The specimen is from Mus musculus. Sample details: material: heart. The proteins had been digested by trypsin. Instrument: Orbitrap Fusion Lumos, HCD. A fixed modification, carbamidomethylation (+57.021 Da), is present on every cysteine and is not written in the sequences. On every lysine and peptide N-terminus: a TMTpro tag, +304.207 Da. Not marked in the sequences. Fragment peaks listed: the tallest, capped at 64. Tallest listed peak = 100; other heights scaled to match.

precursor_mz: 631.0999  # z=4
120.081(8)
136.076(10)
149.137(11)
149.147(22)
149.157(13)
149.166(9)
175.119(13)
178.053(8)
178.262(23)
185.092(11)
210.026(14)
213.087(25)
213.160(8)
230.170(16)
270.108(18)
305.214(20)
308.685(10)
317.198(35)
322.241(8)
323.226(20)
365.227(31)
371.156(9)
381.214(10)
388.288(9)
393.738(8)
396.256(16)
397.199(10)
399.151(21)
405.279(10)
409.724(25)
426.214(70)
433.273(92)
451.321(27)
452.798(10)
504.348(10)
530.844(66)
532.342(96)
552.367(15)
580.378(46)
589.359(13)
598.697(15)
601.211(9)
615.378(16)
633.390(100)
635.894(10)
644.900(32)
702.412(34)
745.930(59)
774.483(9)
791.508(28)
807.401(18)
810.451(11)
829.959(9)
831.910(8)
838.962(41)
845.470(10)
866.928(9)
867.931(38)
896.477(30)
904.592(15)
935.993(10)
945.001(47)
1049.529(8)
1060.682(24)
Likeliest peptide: QVTPDGESDEVGVIPSKR
Confidence: near certain, 99%
Lower-ranked matches: none
Mods: only the fixed ones
Elemental formula: C96[13C]14H183N25[15N]4O37
Precursor mass error: +1.0 ppm
Intensity explained: 65%
Bonds covered: 14 of 17
From protein: Disks large homolog 1 (Dlg1, Q811D0)
Precursor neutral mass: 2520.370 Da
Annotated peaks: 633.39 [b3]; 532.34 [b2]; 433.27 [b1]; 530.84 [y7(2+)]; 745.93 [y11(2+)]; 945.00 [y15(2+)]; 580.38 [y8(2+)]; 838.96 [y13(2+)]; 702.41 [y10(2+)]; 644.90 [y9(2+)]; 896.48 [y14(2+)]; 791.51 [y4]; 213.09 [int(PD)]; 1060.68 [y7]; 399.15 [int(PDGE)]; 305.21 [cleaved tag]; 270.11 [int(PDG)]; 615.38 [b3-18]; 396.26 [y4(2+)]; 904.59 [y5]; 175.12 [y1]; 185.09 [int(PS)]; 810.45 [y12(2+)]; 452.80 [y5(2+)]; 935.99 [y15-18(2+)]; 405.28 [a1]; 845.47 [b5]; 635.89 [y9-18(2+)]; 504.35 [a2]; 601.21 [int(PDGESD)]; 829.96 [y13-18(2+)]; 371.16 [int(TPDG)]; 774.48 [y4-17]; 213.16 [int(VI)]